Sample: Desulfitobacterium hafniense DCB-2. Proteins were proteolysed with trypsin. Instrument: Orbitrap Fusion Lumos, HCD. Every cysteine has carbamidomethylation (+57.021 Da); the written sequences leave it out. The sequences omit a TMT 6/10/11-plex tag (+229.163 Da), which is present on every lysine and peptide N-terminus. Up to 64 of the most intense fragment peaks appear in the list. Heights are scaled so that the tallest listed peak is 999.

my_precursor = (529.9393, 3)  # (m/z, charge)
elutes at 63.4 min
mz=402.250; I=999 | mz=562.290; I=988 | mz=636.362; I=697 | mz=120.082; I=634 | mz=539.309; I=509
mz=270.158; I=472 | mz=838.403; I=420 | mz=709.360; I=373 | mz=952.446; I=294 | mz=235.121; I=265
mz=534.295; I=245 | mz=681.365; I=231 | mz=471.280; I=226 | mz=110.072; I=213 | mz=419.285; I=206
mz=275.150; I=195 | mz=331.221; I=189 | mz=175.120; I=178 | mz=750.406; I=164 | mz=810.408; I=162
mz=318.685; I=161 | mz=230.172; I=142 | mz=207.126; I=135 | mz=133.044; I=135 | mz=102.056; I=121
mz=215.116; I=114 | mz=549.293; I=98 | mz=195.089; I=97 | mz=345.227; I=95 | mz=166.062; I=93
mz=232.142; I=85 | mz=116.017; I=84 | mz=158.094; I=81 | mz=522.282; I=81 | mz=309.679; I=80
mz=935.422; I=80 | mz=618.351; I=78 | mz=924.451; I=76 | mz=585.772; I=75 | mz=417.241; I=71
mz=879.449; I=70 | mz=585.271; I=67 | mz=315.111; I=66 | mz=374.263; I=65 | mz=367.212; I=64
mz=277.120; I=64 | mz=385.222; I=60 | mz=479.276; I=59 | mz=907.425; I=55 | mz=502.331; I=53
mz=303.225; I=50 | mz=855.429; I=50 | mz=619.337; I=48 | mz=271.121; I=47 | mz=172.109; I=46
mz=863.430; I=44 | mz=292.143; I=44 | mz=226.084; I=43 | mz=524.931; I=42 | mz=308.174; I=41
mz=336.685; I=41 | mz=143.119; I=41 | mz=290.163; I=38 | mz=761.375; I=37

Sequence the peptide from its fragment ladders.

Since the precursor at m/z 529.9393 has charge 3+, its neutral mass is 1586.796 Da.

Starting from water plus a proton (19.018), the y series reads from the C-terminus:
y1 175.120: +156.102 = R
y2 232.142: +57.022 = G
y3 345.227: +113.085 = L/I
y5 539.309: +194.082 = maybe G + H; order not shown
y6 636.362: +97.053 = P
y7 750.406: +114.044 = N
y8 879.449: +129.043 = E
End of the y ladder to MH+: 708.35 = residues not identified by this step

b ladder as read from the N-terminus, with a proton (1.007) as the base:
b1 331.221: +330.214 = T with the terminal +229.16
b3 562.290: +231.069 = maybe A + C(+57.02); order not shown
b4 709.360: +147.070 = F
b5 838.403: +129.043 = E
b6 952.446: +114.043 = N

These singly charged ions give only part of the sequence: T<gap 231.069>FENP<gap 194.082>LGR. L stands for leucine or isoleucine, which have the same mass.

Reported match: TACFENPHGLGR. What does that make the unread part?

AC(+57.02) weighs 231.068, for the gap of 231.069.
HG weighs 194.080, for the gap of 194.082.
Calculated mass 1586.783 Da; observed 1586.796 Da.

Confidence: almost certain
Ions assigned: [(102.056, "imm. E"), (110.072, "imm. H"), (120.082, "imm. F"), (133.044, "imm. C(cam)"), (158.094, "y1-NH3"), (175.120, "y1"), (195.089, "internal HG"), (207.126, "internal PH-CO"), (215.116, "y2-NH3"), (230.172, "whole tag"), (232.142, "y2"), (235.121, "internal PH"), (270.158, "y5++"), (277.120, "internal FE"), (292.143, "internal PHG"), (303.225, "a1"), (308.174, "internal HGL"), (318.685, "y6++"), (331.221, "b1"), (345.227, "y3"), (374.263, "a2"), (385.222, "y4-NH3"), (522.282, "y5-NH3"), (534.295, "a3"), (539.309, "y5"), (562.290, "b3"), (585.271, "b8-NH3++"), (585.772, "b8-NH3++ isotope"), (619.337, "y6-NH3"), (636.362, "y6"), (681.365, "a4"), (709.360, "b4"), (750.406, "y7"), (810.408, "a5"), (838.403, "b5"), (879.449, "y8"), (924.451, "a6"), (935.422, "b6-NH3"), (952.446, "b6")]